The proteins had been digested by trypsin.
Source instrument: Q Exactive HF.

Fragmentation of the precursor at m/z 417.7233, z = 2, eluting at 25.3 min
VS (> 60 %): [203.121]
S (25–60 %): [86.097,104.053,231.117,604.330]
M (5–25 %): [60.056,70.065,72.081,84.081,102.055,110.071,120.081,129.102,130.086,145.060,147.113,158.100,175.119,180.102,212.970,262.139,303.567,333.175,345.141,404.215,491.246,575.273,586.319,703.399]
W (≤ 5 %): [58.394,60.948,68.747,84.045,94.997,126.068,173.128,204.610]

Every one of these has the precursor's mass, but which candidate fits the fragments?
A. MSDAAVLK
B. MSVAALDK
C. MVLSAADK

C fits best.

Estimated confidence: very strong, 99%
Fragment assignments:
72.081,imm. V
84.081,imm. K-NH3
86.097,imm. L/I
104.053,imm. M
129.102,y1-H2O+
130.086,y1-NH3+
147.113,y1+
203.121,a2+
231.117,b2+
262.139,y2+
333.175,y3+
345.141,internal SAAD
404.215,y4+
491.246,y5+
586.319,y6-H2O+
604.330,y6+
703.399,y7+